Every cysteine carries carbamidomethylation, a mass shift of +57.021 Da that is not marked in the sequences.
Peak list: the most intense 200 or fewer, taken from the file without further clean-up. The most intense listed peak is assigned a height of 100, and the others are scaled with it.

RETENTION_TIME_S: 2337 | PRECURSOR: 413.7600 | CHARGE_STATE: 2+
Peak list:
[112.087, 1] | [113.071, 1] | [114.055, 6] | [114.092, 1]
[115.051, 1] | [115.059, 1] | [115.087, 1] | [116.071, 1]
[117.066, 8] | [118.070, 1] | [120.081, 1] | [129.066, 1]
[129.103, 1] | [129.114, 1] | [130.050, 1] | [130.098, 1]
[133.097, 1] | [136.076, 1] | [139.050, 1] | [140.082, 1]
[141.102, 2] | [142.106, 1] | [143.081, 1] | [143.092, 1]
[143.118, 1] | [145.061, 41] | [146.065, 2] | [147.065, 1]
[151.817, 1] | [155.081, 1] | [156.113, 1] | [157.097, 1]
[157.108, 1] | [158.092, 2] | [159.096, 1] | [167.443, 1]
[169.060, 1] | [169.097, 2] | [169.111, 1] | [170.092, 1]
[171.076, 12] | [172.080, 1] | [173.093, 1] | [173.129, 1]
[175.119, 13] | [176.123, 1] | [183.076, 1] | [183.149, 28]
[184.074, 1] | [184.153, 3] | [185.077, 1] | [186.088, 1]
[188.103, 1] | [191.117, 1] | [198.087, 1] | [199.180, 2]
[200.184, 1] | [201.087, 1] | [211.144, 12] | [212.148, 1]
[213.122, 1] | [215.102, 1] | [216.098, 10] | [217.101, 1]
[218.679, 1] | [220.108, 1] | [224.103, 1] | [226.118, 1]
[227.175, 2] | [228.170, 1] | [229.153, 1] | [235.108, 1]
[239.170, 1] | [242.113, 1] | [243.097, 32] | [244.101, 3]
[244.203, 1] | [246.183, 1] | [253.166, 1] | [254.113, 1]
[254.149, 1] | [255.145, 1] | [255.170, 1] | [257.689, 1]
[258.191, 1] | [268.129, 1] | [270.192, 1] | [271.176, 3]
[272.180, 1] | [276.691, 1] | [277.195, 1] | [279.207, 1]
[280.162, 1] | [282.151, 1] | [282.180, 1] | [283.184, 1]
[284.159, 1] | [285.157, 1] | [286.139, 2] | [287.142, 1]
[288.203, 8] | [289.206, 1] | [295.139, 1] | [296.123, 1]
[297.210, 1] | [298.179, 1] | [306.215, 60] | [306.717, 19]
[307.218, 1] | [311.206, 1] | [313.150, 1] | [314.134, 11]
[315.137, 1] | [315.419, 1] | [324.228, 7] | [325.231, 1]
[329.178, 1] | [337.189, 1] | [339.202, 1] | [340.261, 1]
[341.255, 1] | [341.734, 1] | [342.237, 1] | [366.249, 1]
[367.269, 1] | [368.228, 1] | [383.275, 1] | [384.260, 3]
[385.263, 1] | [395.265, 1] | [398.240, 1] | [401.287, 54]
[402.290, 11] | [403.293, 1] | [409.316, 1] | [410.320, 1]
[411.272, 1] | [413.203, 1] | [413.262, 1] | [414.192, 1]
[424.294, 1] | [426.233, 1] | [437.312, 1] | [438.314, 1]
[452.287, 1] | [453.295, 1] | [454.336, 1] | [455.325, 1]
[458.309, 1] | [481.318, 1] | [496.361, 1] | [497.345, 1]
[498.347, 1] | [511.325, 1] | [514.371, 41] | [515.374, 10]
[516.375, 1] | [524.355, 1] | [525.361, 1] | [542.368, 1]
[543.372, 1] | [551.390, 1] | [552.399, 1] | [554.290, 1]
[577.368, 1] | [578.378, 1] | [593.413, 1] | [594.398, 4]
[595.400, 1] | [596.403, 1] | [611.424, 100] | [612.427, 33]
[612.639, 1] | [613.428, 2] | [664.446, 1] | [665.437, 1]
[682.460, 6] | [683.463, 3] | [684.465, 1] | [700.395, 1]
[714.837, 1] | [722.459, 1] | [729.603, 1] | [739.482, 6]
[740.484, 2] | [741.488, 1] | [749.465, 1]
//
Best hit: SGAPILLR
Probability: 99%
Theoretical neutral mass: 825.5072 Da | Observed mass: 825.505 Da | Residues whose order the peaks leave open: none
Matched peaks:
y1	175.119
y2	288.203
y3	401.287
y4	514.371
y4^2	257.689
y5	611.424
y5^2	306.215
y6	682.460
y6^2	341.734
y7	739.482
b2	145.061
b3	216.098
b4	313.150
b5	426.233
y1-H2O	157.108
y1-NH3	158.092
y2-H2O	270.192
y2-NH3	271.176
y3-H2O	383.275
y3-NH3	384.260
y4-H2O	496.361
y4-NH3	497.345
y5-NH3	594.398
y6-NH3	665.437
y7-NH3	722.459
b3-H2O	198.087
b4-H2O	295.139
a2	117.066
a3	188.103
a4	285.157
a5	398.240
int(GA)	129.066
int(AP-CO)	141.102
int(AP)	169.097
int(PI-CO)	183.149
int(IL-CO)	199.180
int(PI)	211.144
int(GAP)	226.118
int(IL)	227.175
int(API)	282.180
int(PIL)	324.228
int(GAPI)	339.202
int(ILL)	340.261
int(APIL)	395.265
int(PILL)	437.312
imm R-NH3	112.087
imm R	129.114
a2 M+1	118.070
int(AP-CO) M+1	142.106
b2 M+1	146.065
y1-NH3 M+1	159.096
y1 M+1	176.123
int(PI-CO) M+1	184.153
int(IL-CO) M+1	200.184
int(PI) M+1	212.148
b3 M+1	217.101
y4^2 M+1	258.191
y2-NH3 M+1	272.180
int(API) M+1	283.184
y2 M+1	289.206
y5^2 M+1	306.717
y5^2 M+2	307.218
int(PIL) M+1	325.231
y6^2 M+1	342.237
y3-NH3 M+1	385.263
y3 M+1	402.290
y3 M+2	403.293
int(PILL) M+1	438.314
y4-NH3 M+1	498.347
y4 M+1	515.374
y4 M+2	516.375
y5-NH3 M+1	595.400
y5-NH3 M+2	596.403
y5 M+1	612.427
y5 M+2	613.428
y6 M+1	683.463
y6 M+2	684.465
y7 M+1	740.484
y7 M+2	741.488

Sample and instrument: The sample was obtained from Homo sapiens. MS/MS fragmentation: HCD.